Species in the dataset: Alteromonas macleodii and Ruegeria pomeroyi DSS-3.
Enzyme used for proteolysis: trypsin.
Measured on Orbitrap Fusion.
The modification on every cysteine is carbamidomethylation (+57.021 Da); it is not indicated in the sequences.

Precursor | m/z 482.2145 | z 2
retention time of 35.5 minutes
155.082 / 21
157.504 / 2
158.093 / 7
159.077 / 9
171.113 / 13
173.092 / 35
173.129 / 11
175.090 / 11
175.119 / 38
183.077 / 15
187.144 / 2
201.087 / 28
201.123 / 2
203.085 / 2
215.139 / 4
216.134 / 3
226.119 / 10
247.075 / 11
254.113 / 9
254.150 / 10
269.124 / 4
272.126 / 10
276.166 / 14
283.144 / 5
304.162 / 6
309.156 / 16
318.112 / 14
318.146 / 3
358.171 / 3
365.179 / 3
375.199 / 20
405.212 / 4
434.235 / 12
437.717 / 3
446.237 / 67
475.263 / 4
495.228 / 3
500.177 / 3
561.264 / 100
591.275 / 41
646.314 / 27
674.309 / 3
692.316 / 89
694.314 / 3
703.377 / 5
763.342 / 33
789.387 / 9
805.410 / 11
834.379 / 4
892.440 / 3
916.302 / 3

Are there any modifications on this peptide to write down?
Nope.

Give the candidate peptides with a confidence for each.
{"EAAMDAAER": 0.99}

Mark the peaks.
y1-NH3	158.09
a2	173.09
internal-AM-CO	175.09
y1	175.12
b2-H2O	183.08
b2	201.09
internal-AM	203.09
internal-MD	247.08
b3-H2O	254.11
b3	272.13
y2	304.16
internal-AMD	318.11
y3-NH3	358.17
y3	375.20
y4	446.24
b5-H2O	500.18
y5	561.26
y7	763.34
y8	834.38

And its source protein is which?
Aldehyde dehydrogenase, putative (SPO2608, Q5LQ87, Ruegeria pomeroyi), residues 25 to 33.